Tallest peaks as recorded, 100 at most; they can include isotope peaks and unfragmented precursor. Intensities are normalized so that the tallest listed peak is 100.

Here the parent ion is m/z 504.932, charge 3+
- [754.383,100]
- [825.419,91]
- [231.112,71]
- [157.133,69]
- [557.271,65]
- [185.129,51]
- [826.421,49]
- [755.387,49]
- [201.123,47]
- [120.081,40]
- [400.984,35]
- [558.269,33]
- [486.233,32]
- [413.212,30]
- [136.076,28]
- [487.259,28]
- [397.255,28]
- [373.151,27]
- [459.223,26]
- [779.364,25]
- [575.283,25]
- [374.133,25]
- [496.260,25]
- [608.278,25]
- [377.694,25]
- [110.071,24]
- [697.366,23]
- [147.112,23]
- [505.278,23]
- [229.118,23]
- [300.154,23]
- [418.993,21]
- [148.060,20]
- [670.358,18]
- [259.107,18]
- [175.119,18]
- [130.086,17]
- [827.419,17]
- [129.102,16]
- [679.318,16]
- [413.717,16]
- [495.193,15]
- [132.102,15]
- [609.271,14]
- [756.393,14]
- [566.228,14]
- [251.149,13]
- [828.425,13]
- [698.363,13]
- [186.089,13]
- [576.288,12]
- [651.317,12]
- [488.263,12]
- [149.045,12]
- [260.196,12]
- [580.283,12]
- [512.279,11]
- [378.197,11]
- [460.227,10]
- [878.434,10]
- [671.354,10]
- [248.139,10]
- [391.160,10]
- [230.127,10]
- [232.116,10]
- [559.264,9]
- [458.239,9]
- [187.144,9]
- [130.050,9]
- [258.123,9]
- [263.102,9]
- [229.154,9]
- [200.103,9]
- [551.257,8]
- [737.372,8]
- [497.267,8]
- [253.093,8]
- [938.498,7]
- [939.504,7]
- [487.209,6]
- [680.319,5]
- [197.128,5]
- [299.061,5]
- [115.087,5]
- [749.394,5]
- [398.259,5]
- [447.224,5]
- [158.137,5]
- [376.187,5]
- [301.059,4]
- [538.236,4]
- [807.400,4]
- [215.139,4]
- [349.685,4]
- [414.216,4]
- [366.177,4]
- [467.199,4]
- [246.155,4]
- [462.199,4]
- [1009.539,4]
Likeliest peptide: QFDIALAGGQDHLK
P(correct): 99%
Intensity explained: 64% | Bonds covered: 10 of 13 | Neutral mass: 1511.774 Da | Order not shown by the fragments: Q1-D3, G9-Q10
Peak assignments: y7+ = 754.383, y8+ = 825.419, internal IA-CO = 157.133, b5-H2O+ = 557.271, internal IA = 185.129, y8+ M+1 = 826.421, y7+ M+1 = 755.387, internal DI-CO = 201.123, Imm-F = 120.081, b5-H2O+ M+1 = 558.269, b4-H2O+ = 486.233, y8++ = 413.212, y3+ = 397.255, b3-H2O+ = 373.151, b5+ = 575.283, b3-NH3+ = 374.133, y7++ = 377.694, Imm-H = 110.071, y6+ = 697.366, y1+ = 147.112, internal DI = 229.118, internal DIA = 300.154, b6-H2O+ = 670.358, b2-NH3+ = 259.107, y1-NH3+ = 130.086, y8+ M+2 = 827.419, y1-H2O+ = 129.102, y8++ M+1 = 413.717, y7+ M+2 = 756.393, internal HL = 251.149, y8+ M+3 = 828.425, y6+ M+1 = 698.363, b5+ M+1 = 576.288, y2+ = 260.196, y4+ = 512.279, y7++ M+1 = 378.197, a2+ = 248.139, b3+ = 391.160, b2-H2O+ = 258.123, internal FD = 263.102, internal DH = 253.093, y9+ = 938.498, y9+ M+1 = 939.504, y3+ M+1 = 398.259, internal FDIA = 447.224, internal IA-CO M+1 = 158.137, internal FDI = 376.187, y8++ M+2 = 414.216, internal DHL = 366.177, y10+ = 1009.539

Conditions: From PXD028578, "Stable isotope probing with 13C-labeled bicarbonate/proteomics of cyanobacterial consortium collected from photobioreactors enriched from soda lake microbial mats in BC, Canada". Stable isotope probing with 13C-bicarbonate combined with metaproteomics was used to follow carbon transfer from the cyanobacterium Candidatus Phormidium alkaliphilum to heterotrophic members of an alkaliphilic soda-lake consortium. Cultures from a stirred photobioreactor received 2% 13C bicarbonate under a 16:8 h light:dark cycle. Samples were taken initially and at the end of each day and night over two days. Conditions of this sample: organism: cyanobacterial consortium (Candidatus Phormidium alkaliphilum with heterotrophic bacteria); material: cell pellet; treatment: 13C-bicarbonate (2% 13C); setting: stirred photobioreactor, 16:8 h light:dark. Digestion of the proteins employed trypsin. Instrument: Q Exactive, HCD.